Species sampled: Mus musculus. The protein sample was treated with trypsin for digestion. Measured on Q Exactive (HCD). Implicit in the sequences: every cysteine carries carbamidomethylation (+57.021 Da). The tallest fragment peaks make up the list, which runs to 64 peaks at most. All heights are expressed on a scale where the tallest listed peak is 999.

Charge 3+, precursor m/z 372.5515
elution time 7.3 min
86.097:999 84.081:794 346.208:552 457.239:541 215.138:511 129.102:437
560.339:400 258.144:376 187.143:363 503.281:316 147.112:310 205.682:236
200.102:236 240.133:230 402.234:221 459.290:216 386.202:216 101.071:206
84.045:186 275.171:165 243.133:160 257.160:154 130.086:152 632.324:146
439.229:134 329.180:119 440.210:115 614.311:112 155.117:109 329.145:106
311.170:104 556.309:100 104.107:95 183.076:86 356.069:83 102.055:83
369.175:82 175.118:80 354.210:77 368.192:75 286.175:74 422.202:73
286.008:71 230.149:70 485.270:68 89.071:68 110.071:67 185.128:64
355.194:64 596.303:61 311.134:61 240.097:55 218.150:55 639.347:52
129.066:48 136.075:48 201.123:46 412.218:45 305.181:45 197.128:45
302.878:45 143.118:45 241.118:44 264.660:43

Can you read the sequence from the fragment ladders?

The precursor, m/z 372.5515 with charge state 3+, has neutral mass 1114.633 Da.

y series, read from the C-terminus, starting from water plus a proton (19.018):
y1 147.112: +128.094 = K
y2 275.171: +128.059 = Q
y3 346.208: +71.037 = A
y4 459.290: +113.082 = L/I
y5 560.339: +101.049 = T
Interval from the last y ion to the full peptide (MH+): 555.30 = an open gap

Reading the b ions from the N-terminus, with a proton (1.007) as the start:
b2 258.144: +257.137 = a mass that would fit E + K, or R + T
b3 386.202: +128.058 = Q
b4 457.239: +71.037 = A
b5 556.309: +99.070 = V

These singly charged ions give only part of the sequence: [gap 257.137]QAVTLAQK. L = Leu or Ile.

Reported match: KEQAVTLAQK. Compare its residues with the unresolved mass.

The gap of 257.137 is KE, calculated 257.138.
Whole peptide: calculated 1114.635 Da, measured 1114.633.

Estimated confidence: 99%
Ion assignments: imm E-H2O 84.045 | imm K-NH3 84.081 | imm L/I 86.097 | imm Q 101.071 | imm E 102.055 | y1-H2O 129.102 | y1-NH3 130.086 | y1 147.112 | int. LA 185.128 | int. TL-CO 187.143 | int. TL-H2O 197.128 | int. QA 200.102 | int. VT 201.123 | int. TL 215.138 | y4²⁺ 230.149 | b2-H2O 240.133 | b2-NH3 241.118 | y2-H2O 257.160 | b2 258.144 | y2 275.171 | int. TLA 286.175 | int. EQA-H2O 311.134 | int. EQA 329.145 | b6²⁺ 329.180 | y3 346.208 | b3-H2O 368.192 | b3-NH3 369.175 | b3 386.202 | b4-H2O 439.229 | b4-NH3 440.210 | b4 457.239 | y4 459.290 | b9²⁺ 485.270 | b5 556.309 | y5 560.339 | b6-H2O 639.347